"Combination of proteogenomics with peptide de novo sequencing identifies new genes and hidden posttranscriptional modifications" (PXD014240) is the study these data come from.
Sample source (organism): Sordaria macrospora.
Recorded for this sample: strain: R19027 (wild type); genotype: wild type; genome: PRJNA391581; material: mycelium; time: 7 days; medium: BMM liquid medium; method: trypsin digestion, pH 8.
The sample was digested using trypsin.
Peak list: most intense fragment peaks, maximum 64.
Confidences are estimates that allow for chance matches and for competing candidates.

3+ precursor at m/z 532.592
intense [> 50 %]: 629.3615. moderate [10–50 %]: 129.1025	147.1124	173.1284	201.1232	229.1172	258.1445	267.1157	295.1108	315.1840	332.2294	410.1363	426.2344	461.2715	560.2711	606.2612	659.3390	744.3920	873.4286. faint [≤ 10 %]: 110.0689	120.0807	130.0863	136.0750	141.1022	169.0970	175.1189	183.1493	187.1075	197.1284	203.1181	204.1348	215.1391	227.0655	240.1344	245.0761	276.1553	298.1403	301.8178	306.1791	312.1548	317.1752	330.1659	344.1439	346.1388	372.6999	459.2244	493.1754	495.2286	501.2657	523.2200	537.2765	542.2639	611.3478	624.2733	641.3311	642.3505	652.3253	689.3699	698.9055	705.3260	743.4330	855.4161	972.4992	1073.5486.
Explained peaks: y1 (147.11), y2 (204.13), y3 (332.23), y4 (461.27), y6 (629.36), y6++ (315.18), y7 (744.39), y7++ (372.70), y8 (873.43), y9 (972.50), y10 (1073.55), y10++ (537.28), b2 (295.11), b3 (410.14), b4 (523.22), b5 (624.27), y1-H2O (129.10), y1-NH3 (130.09), y2-NH3 (187.11), y5-NH3++ (258.14), y6-H2O (611.35), y6-H2O++ (306.18), y8-H2O (855.42), b3-CH4SO (346.14), b4-CH4SO (459.22), b5-CH4SO (560.27), b5-H2O (606.26), b6-CH4SO (659.34), b6-H2O (705.33), a2 (267.12), a4 (495.23), PA-CO internal (141.10), PA internal (169.10), TV-CO internal (173.13), IT-H2O internal (197.13), TV internal (201.12), IT internal (215.14), ED-H2O internal (227.07), DI internal (229.12), ED internal (245.08), PAE internal (298.14), DIT-H2O internal (312.15), DIT internal (330.17), VED internal (344.14), PAEK internal (426.23), immonium F (120.08)
Ranked matches:
1. M[Oxidation]FDITVEDPAEKGK (prob. 0.99)
Formula: C69H110N16O25S | Bonds covered: 11 of 13 | Protein: Proline--tRNA ligase (SMACR_01158, A0A8S8ZFQ8) | Position in protein: 272-285 | Organism: Sordaria macrospora | Order not fixed by the main ion series: M1-F2, P9-A10